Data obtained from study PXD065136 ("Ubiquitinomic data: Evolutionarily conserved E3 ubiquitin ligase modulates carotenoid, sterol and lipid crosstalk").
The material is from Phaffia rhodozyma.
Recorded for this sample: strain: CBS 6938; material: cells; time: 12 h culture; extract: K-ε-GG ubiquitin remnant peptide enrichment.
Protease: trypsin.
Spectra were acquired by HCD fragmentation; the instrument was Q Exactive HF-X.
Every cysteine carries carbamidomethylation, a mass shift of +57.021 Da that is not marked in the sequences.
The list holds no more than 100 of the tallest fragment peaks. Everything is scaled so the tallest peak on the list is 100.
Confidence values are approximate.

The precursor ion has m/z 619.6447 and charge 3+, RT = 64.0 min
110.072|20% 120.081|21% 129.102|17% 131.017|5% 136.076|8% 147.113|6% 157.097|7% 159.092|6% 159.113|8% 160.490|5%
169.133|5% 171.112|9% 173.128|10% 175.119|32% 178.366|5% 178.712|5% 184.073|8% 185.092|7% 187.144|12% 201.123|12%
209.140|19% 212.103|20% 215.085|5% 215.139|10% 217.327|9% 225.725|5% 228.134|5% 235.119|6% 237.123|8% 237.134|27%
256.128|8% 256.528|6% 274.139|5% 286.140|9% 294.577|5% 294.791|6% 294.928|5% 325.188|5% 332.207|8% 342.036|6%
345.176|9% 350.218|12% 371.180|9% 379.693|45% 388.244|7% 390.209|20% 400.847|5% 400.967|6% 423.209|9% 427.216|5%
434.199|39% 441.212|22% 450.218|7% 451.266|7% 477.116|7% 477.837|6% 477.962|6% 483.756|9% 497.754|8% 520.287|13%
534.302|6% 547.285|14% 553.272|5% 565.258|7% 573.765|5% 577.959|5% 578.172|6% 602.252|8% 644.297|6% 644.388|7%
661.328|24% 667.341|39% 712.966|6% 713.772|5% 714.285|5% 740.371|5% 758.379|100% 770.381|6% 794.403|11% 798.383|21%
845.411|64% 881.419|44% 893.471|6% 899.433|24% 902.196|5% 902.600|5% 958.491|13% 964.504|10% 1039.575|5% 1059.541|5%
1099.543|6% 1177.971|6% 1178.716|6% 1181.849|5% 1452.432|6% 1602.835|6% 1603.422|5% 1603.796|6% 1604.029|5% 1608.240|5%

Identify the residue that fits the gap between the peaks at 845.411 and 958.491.
A difference of 113.080 is observed; it matches leucine or isoleucine (L/I), residue mass 113.084.

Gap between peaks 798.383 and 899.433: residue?
Observed difference: 101.050. Matching residue: threonine (T). Residue mass: 101.048.

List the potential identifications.
HVITTDMTLSPNIGSDR 99%

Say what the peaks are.
110.072 is imm H; 157.097 is int SP-CO; 171.112 is int IG; 173.128 is int LS-CO; 175.119 is y1; 185.092 is int SP; 187.144 is int IT-CO; 201.123 is int LS; 209.140 is a2; 212.103 is int PN; 215.139 is int IT; 228.134 is int NI; 237.134 is b2; 325.188 is int PNI; 332.207 is b3-H2O; 350.218 is b3; 371.180 is y7-NH3²⁺; 379.693 is y7²⁺; 423.209 is y8²⁺; 434.199 is y4; 441.212 is b8-H2O²⁺; 450.218 is b8²⁺; 451.266 is b4; 497.754 is b9-H2O²⁺; 534.302 is b5-H2O; 547.285 is y5; 644.297 is y6-NH3; 661.328 is y6; 667.341 is b6; 740.371 is y7-H2O; 758.379 is y7; 770.381 is a7; 798.383 is b7; 845.411 is y8; 881.419 is b8-H2O; 899.433 is b8; 958.491 is y9; 1059.541 is y10; 1099.543 is b10

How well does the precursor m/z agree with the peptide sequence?
theoretical_mz=619.6439; error=+1.3 ppm.